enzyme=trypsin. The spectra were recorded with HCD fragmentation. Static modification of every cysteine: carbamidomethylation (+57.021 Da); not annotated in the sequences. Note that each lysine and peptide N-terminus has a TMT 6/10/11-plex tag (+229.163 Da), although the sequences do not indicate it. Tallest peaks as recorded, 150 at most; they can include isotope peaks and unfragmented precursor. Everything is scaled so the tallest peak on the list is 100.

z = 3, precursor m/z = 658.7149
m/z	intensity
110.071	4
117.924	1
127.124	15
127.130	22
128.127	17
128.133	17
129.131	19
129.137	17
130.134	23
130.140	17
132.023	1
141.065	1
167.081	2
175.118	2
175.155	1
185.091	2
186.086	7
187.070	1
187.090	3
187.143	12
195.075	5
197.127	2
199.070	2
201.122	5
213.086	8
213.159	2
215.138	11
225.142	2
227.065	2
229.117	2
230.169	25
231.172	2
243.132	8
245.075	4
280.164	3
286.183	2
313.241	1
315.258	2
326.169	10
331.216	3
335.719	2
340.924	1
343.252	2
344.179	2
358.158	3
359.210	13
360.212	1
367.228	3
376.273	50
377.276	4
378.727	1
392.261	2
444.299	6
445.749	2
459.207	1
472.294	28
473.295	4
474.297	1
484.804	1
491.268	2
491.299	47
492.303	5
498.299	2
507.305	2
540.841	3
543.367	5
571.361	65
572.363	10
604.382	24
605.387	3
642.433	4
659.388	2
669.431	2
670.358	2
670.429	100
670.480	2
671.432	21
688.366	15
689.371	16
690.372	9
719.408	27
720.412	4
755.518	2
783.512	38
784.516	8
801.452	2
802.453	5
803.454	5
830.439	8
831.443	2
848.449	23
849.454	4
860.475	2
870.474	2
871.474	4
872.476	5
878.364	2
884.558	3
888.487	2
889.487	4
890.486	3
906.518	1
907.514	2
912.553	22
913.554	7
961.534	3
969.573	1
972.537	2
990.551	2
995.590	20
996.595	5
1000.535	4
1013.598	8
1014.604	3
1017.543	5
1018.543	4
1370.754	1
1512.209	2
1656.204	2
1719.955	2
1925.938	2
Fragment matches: 376.27 is y1+ +K, 491.30 is y2+ +D, 604.38 is y3+ +I, 719.41 is y4+ +D, 848.45 is y5+ +E, 961.53 is y6+ +L, 359.21 is b1+ +E, 472.29 is b2+ +I, 571.36 is b3+ +V, 670.43 is b4+ +V, 783.51 is b5+ +L, 912.55 is b6+ +E, 1013.60 is b7+ +T, 1370.75 is b10+ +LED, 830.44 is y5-H2O+, 995.59 is b7-H2O+, 331.22 is a1+, 444.30 is a2+, 543.37 is a3+, 642.43 is a4+, 755.52 is a5+, 884.56 is a6+, 187.14 is internal TL-CO, 197.13 is internal TL-H2O, 201.12 is internal DI-CO, 213.16 is internal IV, 215.14 is internal TL, 227.07 is internal ED-H2O, 229.12 is internal DI, 243.13 is internal LE, 245.08 is internal ED, 326.17 is internal LET-H2O, 344.18 is internal LET, 358.16 is internal LED, 459.21 is internal TLED, 230.17 is tag ion, 127.12 is reporter ion, 127.13 is reporter ion, 128.13 is reporter ion, 128.13 is reporter ion, 129.13 is reporter ion, 129.14 is reporter ion, 130.13 is reporter ion, 130.14 is reporter ion, 231.17 is tag ion iso1, 360.21 is b1+ iso1, 377.28 is y1+ iso1, 473.30 is b2+ iso1, 474.30 is b2+ iso2, 492.30 is y2+ iso1, 572.36 is b3+ iso1, 605.39 is y3+ iso1, 671.43 is b4+ iso1, 720.41 is y4+ iso1, 784.52 is b5+ iso1, 831.44 is y5-H2O+ iso1, 849.45 is y5+ iso1, 913.55 is b6+ iso1, 996.60 is b7-H2O+ iso1, 1014.60 is b7+ iso1
Candidates:
* EIVVLETLEDIDK (confident, 99%)
Error: -5.5 ppm
Explained intensity: 82%
Backbone bonds with an ion: 12 of 12
Measured neutral mass: 1973.123 Da
Order not shown by the fragments: none